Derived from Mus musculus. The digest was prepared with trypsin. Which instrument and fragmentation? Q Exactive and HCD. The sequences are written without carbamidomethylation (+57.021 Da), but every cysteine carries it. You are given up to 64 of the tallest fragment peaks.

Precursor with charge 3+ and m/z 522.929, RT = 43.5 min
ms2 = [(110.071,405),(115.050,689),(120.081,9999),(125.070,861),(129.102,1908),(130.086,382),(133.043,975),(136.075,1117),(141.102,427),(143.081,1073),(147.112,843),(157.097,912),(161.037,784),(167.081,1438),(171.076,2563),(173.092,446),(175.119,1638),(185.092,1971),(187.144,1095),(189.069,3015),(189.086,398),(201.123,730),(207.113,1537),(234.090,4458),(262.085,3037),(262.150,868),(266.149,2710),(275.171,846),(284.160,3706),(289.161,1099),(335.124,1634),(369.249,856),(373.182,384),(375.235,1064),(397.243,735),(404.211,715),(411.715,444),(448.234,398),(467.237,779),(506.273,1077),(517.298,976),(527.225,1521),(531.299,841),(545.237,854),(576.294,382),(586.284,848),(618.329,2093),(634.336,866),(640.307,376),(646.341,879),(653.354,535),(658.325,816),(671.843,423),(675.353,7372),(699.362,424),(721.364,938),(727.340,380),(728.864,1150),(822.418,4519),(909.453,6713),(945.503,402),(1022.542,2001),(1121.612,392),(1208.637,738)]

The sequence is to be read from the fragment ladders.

The 3+ precursor at m/z 522.929 corresponds to a neutral mass of 1565.765 Da.

y series (read from the C-terminus; start 19.018, water plus a proton):
y1 175.119: +156.101 = R
y2 289.161: +114.042 = N
y 531.299: +242.138 = maybe E + L/I, or K + N; order not shown
y 618.329: +87.030 = S
y 675.353: +57.024 = G
y 822.418: +147.065 = F
y 909.453: +87.035 = S
y 1022.542: +113.089 = L/I
y 1121.612: +99.070 = V
y 1208.637: +87.025 = S
Subtract the last y ion from the whole peptide (MH+): 358.14 = a gap, left open

From the N-terminus, the b series, with one proton (1.007) as its origin:
b2 262.085: +261.078 = maybe C(+57.02) + T, or M(+15.99) + N; order not shown
b 545.237: +283.152 = maybe P + W; order not shown
b 658.325: +113.088 = L/I

Given the precursor mass, the b ion at 262.085 and the y ion at 1208.637 break bonds that are 97.06 apart: P

Putting the steps together: [gap 261.078]PSVLSFGS[gap 242.138]NR. This is not a full sequence. Read L as L or I.

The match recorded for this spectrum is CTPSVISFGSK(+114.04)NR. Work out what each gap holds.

- C(+57.02)T: calculated 261.078, observed 261.078
- K(+114.04): calculated 242.138, observed 242.138
Peptide mass: 1565.762 Da (calculated).

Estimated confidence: confident
Interpreted peaks:
120.08 immonium F
133.04 a1
157.10 internal PS-28
167.08 internal PS-18
175.12 y1
185.09 internal PS
201.12 internal IS
234.09 a2
262.09 b2
266.15 y3(2+)
284.16 internal PSV
289.16 y2
397.24 internal PSVI
411.72 y6(2+)
527.23 b5-18
531.30 y3
545.24 b5
618.33 y4
640.31 b6-18
653.35 y11(2+)
658.33 b6
675.35 y5
727.34 b7-18
822.42 y6
909.45 y7
1022.54 y8
1121.61 y9
1208.64 y10